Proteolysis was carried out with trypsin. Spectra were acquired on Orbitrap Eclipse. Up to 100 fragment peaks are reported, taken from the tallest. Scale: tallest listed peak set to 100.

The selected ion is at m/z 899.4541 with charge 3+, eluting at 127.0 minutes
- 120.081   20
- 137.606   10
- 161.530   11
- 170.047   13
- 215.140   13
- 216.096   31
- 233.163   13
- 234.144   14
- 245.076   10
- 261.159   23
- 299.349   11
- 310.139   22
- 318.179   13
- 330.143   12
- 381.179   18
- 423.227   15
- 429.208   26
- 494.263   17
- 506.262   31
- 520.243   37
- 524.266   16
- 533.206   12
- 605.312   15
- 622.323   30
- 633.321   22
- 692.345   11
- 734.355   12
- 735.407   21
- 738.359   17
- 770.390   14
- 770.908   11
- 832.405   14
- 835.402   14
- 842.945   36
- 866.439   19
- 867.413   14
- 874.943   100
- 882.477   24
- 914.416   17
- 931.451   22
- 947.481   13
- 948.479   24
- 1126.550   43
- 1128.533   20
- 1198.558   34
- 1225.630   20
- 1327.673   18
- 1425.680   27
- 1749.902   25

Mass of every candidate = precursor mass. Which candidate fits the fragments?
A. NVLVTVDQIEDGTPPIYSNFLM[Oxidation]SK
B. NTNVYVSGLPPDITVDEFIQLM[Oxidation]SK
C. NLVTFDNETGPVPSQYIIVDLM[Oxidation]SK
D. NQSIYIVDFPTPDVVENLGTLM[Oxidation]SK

The answer is NTNVYVSGLPPDITVDEFIQLM[Oxidation]SK, option B. Match counts for b and y ions: 3 for A, 15 for B, 5 for C and 4 for D.

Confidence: 99%
Explained peaks:
| m/z | ion |
|---|---|
| 234.144 | y2 |
| 381.179 | y3 |
| 494.263 | y4 |
| 622.323 | y5 |
| 735.407 | y6 |
| 882.477 | y7 |
| 506.262 | y8^2 |
| 1126.550 | y9 |
| 1225.630 | y10 |
| 874.943 | y15^2 |
| 216.096 | b2 |
| 330.143 | b3 |
| 429.208 | b4 |
| 835.402 | b8 |
| 948.479 | b9 |
| 842.945 | y15-64^2 |
| 866.439 | y15-17^2 |
| 931.451 | b9-17 |
| 215.140 | int(IT) |
| 233.163 | int(FI-28) |
| 245.076 | int(DE) |
| 261.159 | int(FI) |
| 310.139 | int(PPD) |
| 423.227 | int(LPPD) |
| 120.081 | F immonium |